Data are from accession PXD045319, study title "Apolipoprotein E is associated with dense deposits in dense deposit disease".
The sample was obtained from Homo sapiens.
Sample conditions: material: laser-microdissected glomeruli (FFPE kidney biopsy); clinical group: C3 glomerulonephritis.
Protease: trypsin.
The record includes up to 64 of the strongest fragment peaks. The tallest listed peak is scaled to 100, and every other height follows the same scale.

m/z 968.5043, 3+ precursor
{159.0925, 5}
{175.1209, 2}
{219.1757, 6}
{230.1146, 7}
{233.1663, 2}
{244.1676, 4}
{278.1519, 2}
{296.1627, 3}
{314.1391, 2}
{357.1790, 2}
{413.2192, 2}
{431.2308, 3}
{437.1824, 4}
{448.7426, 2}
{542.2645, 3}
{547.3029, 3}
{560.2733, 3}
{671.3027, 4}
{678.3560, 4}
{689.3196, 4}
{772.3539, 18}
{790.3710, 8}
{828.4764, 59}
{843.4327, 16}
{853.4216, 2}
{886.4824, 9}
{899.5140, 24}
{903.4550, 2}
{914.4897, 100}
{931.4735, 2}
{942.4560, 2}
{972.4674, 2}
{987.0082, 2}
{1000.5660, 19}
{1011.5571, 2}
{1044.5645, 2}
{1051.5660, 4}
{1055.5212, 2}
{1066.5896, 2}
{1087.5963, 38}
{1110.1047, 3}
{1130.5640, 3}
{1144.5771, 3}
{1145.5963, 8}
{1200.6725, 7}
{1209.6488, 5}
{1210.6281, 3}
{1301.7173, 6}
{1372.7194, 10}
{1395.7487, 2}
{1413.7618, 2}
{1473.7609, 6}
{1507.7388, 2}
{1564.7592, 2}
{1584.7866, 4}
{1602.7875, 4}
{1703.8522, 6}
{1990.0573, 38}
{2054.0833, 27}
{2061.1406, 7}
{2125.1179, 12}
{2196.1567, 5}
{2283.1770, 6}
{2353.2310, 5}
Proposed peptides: {"[Carbamidomethyl]-RPLGNFTAPPTYTETLSTAPLASWVR": "outside chance, 30%"}
Observed mass: 2902.491 Da
Peaks accounted for:
- 175.1209: y1
- 547.3029: y4
- 828.4764: y7
- 899.5140: y8
- 1000.5660: y9
- 1087.5963: y10
- 1200.6725: y11
- 1301.7173: y12
- 1990.0573: y18
- 914.4897: b8
- 1011.5571: b9
- 1209.6488: b11
- 1372.7194: b12
- 1473.7609: b13
- 1602.7875: b14
- 1703.8522: b15
- 1413.7618: y13-NH3
- 987.0082: y18-NH3++
- 413.2192: b7-H2O++
- 448.7426: b8-H2O++
- 678.3560: b12-NH3++
- 1584.7866: b14-H2O
- 843.4327: b15-H2O++
- 278.1519: PPT-H2O internal
- 296.1627: PPT internal
- 357.1790: STAP internal
- 560.2733: PPTYT internal
- 689.3196: PPTYTE internal
- 159.0925: imm. W